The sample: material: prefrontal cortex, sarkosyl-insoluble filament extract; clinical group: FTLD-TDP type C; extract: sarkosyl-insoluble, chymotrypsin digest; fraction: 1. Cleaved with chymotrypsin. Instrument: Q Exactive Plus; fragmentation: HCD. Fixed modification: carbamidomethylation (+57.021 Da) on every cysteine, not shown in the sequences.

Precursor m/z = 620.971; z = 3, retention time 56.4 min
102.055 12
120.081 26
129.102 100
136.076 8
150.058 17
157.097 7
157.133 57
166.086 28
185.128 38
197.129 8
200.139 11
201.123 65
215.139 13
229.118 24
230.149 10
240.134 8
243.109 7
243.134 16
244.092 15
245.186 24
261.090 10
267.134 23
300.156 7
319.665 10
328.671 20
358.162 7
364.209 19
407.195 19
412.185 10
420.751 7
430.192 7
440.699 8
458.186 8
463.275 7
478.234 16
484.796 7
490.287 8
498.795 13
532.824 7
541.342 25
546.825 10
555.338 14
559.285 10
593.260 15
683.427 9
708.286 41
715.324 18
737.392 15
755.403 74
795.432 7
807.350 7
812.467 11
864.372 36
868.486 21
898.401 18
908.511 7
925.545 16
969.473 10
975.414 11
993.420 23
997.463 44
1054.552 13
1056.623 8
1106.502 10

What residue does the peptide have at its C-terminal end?
M, methionine.

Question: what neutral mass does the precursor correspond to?
Using (m/z − 1.00728) × 3, the mass is 1859.891 Da.

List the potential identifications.
TKQGGSPVIEGVDDAKEM
How sure: 99%

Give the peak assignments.
y1	150.058
y3	407.195
y4	478.234
y5	593.260
y6	708.286
y7	807.350
y8	864.372
y9	993.420
y10	1106.502
b2	230.149
b6	559.285
b7++	328.671
b8	755.403
b9	868.486
b11	1054.552
y2-H2O	261.090
y9-H2O	975.414
y14-NH3++	715.324
b7-H2O++	319.665
b8-H2O	737.392
QGG internal	243.109
IEG internal	300.156
DDAK internal	430.192
imm(E)	102.055

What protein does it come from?
Unconventional myosin-Va (MYO5A, Q9Y4I1), residues 288 to 305.

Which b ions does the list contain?
b2, b6, b7, b8, b9 and b11.

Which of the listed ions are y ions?
y1, y3, y4, y5, y6, y7, y8, y9 and y10.